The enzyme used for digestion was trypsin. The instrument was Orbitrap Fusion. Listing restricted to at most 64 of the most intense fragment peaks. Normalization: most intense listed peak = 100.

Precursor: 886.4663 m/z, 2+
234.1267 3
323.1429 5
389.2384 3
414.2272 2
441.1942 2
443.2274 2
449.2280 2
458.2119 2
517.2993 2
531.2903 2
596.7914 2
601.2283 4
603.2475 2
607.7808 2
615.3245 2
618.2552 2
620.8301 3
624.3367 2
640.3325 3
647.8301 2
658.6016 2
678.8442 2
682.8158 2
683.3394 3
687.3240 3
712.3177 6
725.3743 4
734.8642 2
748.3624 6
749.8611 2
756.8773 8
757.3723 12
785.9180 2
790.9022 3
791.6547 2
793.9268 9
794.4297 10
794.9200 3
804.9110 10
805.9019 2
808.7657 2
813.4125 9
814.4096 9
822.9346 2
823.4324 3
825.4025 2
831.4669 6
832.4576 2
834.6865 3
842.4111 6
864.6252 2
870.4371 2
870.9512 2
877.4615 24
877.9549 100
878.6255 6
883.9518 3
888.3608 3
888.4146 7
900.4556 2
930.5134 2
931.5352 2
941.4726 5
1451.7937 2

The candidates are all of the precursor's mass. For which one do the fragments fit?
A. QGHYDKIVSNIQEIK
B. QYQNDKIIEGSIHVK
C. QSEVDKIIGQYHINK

The answer is A, QGHYDKIVSNIQEIK. In terms of matched b and y ions, the counts are 11 for A, 1 for B and 2 for C.

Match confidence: 0.99
Peak annotations:
ion	m/z
b3	323.1429
y3	389.2384
y4	517.2993
b5	601.2283
b12-H2O^2	683.3394
b6-NH3	712.3177
b13-NH3^2	748.3624
b13^2	756.8773
b13^2 13C	757.3723
y13^2	793.9268
y13^2 13C	794.4297
b14-NH3^2	804.9110
b14^2	813.4125
b7-NH3	825.4025
y7	831.4669
b7	842.4111
precursor-H2O^2	877.4615
precursor-NH3^2	877.9549
y8	930.5134
b8	941.4726